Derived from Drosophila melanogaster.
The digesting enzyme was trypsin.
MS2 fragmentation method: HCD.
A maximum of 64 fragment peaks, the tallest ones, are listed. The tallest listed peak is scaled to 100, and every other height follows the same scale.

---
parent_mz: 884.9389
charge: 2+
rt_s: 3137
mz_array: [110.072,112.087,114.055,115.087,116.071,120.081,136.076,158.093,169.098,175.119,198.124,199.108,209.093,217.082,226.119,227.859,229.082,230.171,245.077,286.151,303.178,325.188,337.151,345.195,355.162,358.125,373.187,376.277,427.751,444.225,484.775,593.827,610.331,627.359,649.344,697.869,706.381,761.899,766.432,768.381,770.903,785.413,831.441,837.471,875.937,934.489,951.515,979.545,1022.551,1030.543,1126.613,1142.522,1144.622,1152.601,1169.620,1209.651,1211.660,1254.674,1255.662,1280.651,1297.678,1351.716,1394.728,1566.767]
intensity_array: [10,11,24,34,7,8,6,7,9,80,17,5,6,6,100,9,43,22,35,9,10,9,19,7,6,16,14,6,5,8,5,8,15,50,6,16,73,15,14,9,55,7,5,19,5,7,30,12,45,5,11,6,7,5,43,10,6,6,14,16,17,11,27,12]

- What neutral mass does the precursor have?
  Mass (neutral) 1767.863 Da, computed as (m/z − 1.00728) × 2.

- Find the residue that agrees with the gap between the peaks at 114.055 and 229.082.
  The residue mass of aspartate (D) is 115.027, which matches the gap of 115.027.

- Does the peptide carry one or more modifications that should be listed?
  Yes, it bears acetylation on the N-terminus.

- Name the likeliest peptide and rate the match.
  [+42.0106]-ADEPQFANARPQVQR [near certain, 99%]

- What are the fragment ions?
  112.087 = imm(R-NH3), 114.055 = b1, 120.081 = imm(F), 158.093 = y1-NH3, 175.119 = y1, 198.124 = int(PQ-CO), 217.082 = int(DE-CO), 226.119 = int(PQ), 229.082 = b2, 245.077 = int(DE), 286.151 = y2-NH3, 303.178 = y2, 325.188 = int(PQV), 337.151 = int(EPQ-H2O), 355.162 = int(EPQ), 358.125 = b3, 373.187 = int(PQF), 427.751 = y7++, 444.225 = int(PQFA), 484.775 = y8++, 593.827 = y10++, 610.331 = y5-NH3, 627.359 = y5, 649.344 = y11-NH3++, 697.869 = y12-NH3++, 706.381 = y12++, 761.899 = y13-H2O++, 766.432 = y6-NH3, 770.903 = y13++, 837.471 = y7-NH3, 875.937 = precursor-H2O++, 951.515 = y8-NH3, 1022.551 = y9-NH3, 1142.522 = b10, 1169.620 = y10-NH3, 1297.678 = y11-NH3, 1394.728 = y12-NH3

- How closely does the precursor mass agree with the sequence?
  Calculated m/z 884.9399 implies an error of -1.1 ppm.

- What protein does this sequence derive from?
  SD04061p (Q95SW0), residues 2 to 16.

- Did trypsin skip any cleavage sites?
  Missed cleavages: none.